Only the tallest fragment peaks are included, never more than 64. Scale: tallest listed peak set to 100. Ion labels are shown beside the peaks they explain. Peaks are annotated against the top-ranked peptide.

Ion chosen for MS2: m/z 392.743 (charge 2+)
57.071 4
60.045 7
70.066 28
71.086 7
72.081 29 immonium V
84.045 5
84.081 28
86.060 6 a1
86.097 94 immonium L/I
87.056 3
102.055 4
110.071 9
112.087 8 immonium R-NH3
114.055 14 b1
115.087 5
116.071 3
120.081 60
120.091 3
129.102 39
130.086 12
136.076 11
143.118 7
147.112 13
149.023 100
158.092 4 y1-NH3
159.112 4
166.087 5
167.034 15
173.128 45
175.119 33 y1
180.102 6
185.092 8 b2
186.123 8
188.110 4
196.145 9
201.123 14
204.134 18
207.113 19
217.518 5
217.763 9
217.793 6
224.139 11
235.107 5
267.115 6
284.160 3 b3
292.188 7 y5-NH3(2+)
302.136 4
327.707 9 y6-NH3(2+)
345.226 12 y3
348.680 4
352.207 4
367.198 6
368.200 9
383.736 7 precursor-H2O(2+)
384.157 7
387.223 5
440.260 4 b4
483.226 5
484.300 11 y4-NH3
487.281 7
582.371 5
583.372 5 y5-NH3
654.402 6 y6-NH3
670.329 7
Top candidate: [Acetyl]-AAVRGLR
Estimated probability: 95%
Mods: acetylation on the N-terminus
Molecular formula: C33H61N13O9
Calculated monoisotopic mass: 783.4715 Da
Cleavages seen: 5 of 6
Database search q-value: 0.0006
Stretches of unproven order: G5-L6

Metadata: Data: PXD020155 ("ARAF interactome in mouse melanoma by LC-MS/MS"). The sample analysed here came from Mus musculus. Sample conditions: strain: NRAS-mutated mouse melanoma cells; material: cultured melanoma cells; medium: HAM F-12 with 10% fetal bovine serum; extract: anti-ARAF immunoprecipitation, on-bead tryptic digest. Cleavage enzyme: trypsin. MS2 spectra: HCD, acquired on Q Exactive HF-X.